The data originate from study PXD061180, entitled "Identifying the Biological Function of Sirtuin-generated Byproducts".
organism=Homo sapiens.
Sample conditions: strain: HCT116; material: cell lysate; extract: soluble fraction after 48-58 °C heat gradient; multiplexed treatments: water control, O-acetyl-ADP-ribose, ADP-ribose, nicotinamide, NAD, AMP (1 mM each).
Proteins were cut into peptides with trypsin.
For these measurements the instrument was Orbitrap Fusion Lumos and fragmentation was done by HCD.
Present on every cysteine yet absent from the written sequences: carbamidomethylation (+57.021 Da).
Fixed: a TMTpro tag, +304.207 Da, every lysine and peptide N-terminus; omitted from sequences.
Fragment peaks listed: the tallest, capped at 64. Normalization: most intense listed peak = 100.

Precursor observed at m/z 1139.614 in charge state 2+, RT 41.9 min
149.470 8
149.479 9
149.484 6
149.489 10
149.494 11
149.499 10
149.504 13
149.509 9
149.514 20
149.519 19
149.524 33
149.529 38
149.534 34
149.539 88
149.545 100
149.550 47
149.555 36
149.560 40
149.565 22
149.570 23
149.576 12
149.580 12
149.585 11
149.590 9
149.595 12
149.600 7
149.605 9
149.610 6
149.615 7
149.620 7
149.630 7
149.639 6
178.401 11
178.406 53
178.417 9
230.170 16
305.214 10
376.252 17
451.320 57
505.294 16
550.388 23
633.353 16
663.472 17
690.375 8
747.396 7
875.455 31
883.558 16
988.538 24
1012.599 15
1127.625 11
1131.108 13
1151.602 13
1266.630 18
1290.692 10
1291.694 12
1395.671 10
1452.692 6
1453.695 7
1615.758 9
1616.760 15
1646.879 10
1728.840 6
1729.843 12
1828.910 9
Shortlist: {"AEQGGQIYDEGYLVK": "99%"}
Chemical formula: C90[13C]14H162N20[15N]4O32
Matched intensity: 34%
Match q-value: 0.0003
Termini: one end was not made by the enzyme
Order not fixed by the main ion series: none
Fragment annotation: 451.320 y1; 550.388 y2; 663.472 y3; 883.558 y5; 1012.599 y6; 1127.625 y7; 1290.692 y8; 376.252 b1; 505.294 b2; 633.353 b3; 690.375 b4; 747.396 b5; 875.455 b6; 988.538 b7; 1151.602 b8; 1266.630 b9; 1395.671 b10; 1452.692 b11; 1615.758 b12; 1728.840 b13; 1131.108 precursor-17^2; 305.214 intact tag; 1291.694 y8+i; 1453.695 b11+i; 1616.760 b12+i; 1729.843 b13+i